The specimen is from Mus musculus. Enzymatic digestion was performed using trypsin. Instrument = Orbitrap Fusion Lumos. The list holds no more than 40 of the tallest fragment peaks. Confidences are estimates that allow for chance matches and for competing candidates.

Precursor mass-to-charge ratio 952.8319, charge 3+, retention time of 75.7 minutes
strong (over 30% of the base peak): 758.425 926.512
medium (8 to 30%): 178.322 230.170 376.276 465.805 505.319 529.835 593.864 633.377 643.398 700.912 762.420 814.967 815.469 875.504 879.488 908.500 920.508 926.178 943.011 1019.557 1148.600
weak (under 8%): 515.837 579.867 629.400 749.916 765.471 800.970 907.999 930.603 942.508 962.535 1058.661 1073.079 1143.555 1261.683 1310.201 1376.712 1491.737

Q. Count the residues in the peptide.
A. Residues: 18.

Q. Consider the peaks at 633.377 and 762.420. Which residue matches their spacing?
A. The step is 129.043; glutamate (E) has residue mass 129.043 and matches it.

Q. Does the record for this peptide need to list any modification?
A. Yes. Mods: a TMT 6/10/11-plex tag on the N-terminus, a TMT 6/10/11-plex tag on K2, phosphorylation on S13 and a TMT 6/10/11-plex tag on K18.

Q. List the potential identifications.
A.
1. (tmt)-TK(tmt)LEQQVDDLEGS(ph)LEQEK(tmt) (almost certain, 99%)

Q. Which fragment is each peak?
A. 230.170: whole tag; 376.276: y1; 465.805: b4^2; 505.319: y2; 529.835: b5^2; 593.864: b6^2; 633.377: y3; 643.398: b7^2; 700.912: b8^2; 749.916: b9-17^2; 758.425: b9^2; 762.420: y4; 814.967: b10^2; 815.469: b10^2 iso1; 875.504: y5; 879.488: b11^2; 907.999: b12^2; 908.500: b12^2 iso1; 930.603: b4; 942.508: b13-98^2; 943.011: b13-98^2 iso1; 1058.661: b5

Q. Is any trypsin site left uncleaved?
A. Count: 1. Location: after K2.

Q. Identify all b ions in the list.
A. b4, b5, b6, b7, b8, b9, b10, b11 and b12.

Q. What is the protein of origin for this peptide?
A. Myosin-4 (Myh4, Q5SX39), residues 1029 to 1046 (not unique: other genes encoding it, 1).

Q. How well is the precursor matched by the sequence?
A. The error is -1.2 ppm relative to the theoretical m/z of 952.8331.